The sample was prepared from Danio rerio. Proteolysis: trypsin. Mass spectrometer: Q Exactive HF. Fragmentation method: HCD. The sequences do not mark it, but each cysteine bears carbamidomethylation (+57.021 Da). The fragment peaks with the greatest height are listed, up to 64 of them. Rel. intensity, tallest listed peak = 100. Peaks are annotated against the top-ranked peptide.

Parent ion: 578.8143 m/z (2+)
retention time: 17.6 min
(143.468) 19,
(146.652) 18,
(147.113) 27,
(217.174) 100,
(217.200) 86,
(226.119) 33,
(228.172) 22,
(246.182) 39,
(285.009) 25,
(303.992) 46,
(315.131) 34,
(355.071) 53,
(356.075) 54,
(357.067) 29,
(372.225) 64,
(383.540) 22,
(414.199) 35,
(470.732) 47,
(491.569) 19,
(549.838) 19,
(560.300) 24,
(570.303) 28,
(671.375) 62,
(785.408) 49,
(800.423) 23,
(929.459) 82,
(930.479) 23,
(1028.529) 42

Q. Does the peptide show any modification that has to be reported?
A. No.

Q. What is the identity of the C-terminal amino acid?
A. K, that is, lysine.

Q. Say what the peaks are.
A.
147.113  y1
228.172  b2
372.225  y3
570.303  prec-NH3(2+)
671.375  y6
785.408  b7
800.423  y7
929.459  y8
1028.529  y9

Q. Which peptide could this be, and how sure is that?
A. KVEEPTTPQK
Assignment confidence: 99%

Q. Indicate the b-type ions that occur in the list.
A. b2 and b7.